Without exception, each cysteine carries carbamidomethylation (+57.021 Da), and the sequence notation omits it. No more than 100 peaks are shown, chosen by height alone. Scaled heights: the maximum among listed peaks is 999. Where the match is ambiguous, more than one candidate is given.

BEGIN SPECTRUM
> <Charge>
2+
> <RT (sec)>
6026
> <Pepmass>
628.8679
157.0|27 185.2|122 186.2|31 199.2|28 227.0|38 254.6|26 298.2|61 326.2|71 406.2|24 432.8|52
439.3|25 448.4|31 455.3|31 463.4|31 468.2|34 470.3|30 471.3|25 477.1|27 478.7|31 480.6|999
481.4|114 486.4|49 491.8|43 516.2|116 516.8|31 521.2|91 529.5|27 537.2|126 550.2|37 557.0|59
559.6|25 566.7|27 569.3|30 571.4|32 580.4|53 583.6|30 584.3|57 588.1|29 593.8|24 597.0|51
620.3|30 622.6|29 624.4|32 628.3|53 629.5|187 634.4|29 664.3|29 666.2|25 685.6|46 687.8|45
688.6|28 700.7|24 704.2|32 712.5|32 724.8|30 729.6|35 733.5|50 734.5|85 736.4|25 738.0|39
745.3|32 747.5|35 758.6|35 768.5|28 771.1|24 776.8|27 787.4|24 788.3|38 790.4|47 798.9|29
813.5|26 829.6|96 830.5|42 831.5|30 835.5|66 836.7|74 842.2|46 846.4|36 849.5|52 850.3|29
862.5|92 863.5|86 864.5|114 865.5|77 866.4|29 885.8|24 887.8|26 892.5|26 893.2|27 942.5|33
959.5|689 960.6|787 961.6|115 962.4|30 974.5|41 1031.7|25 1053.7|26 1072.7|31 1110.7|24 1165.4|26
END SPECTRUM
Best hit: ALIPEVILCTK
Confidence in the match: 99%
Monoisotopic mass: 1255.7210 Da; Error: +0.2 ppm; Matched intensity: 36%; Taxon: Homo sapiens; Specificity: one end was not made by the enzyme; Stretches of unproven order: A1-L2, C9-T10
Annotation: y4 (521.2) | y5 (634.4) | y6 (733.5) | y7 (862.5) | y8 (959.5) | y8++ (480.6) | y9 (1072.7) | y9++ (537.2) | b2 (185.2) | b3 (298.2) | b7 (736.4) | b8 (849.5) | b10 (1110.7) | y8-NH3 (942.5) | b8 iso1 (850.3)

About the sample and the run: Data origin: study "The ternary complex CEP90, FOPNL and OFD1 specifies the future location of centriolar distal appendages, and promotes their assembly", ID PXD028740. organism=Homo sapiens. Sample conditions: strain: HEK293 Flp-In T-REx; material: centrosome-nucleus complexes; extract: streptavidin pull-down (BioID). Digestion of the proteins employed trypsin. Instrument: Orbitrap Fusion; fragmentation: CID. The fragment scans are low resolution (about ±0.5 m/z).